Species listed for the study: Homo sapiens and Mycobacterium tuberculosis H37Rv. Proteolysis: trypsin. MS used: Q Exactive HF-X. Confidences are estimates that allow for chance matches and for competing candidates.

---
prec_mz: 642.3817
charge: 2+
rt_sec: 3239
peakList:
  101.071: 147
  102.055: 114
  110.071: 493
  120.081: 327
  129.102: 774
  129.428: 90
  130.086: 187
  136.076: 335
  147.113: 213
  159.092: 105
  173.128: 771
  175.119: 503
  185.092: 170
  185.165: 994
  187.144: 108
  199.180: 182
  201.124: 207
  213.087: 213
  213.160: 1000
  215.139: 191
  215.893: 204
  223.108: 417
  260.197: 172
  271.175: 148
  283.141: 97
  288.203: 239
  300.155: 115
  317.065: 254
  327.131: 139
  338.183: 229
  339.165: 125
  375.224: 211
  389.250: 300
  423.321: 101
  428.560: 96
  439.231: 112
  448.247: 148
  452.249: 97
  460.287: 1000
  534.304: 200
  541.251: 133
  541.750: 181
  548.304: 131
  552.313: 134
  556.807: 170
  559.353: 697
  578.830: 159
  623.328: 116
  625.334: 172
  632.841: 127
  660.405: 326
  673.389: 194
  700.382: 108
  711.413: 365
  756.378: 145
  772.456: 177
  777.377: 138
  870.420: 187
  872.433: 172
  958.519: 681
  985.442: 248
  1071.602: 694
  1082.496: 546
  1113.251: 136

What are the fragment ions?
m/z 102.055: imm E
m/z 129.102: y1-H2O
m/z 130.086: y1-NH3
m/z 147.113: y1
m/z 185.165: a2
m/z 213.160: b2
m/z 260.197: y2
m/z 300.155: int LGE
m/z 375.224: y3
m/z 673.389: y6
m/z 772.456: y7
m/z 958.519: y9
m/z 1071.602: y10

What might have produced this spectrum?
VLLGEVNAIDLK
Est. probability: 99%
Not ruled out: nothing close

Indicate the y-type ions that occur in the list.
y1, y2, y3, y6, y7, y9 and y10.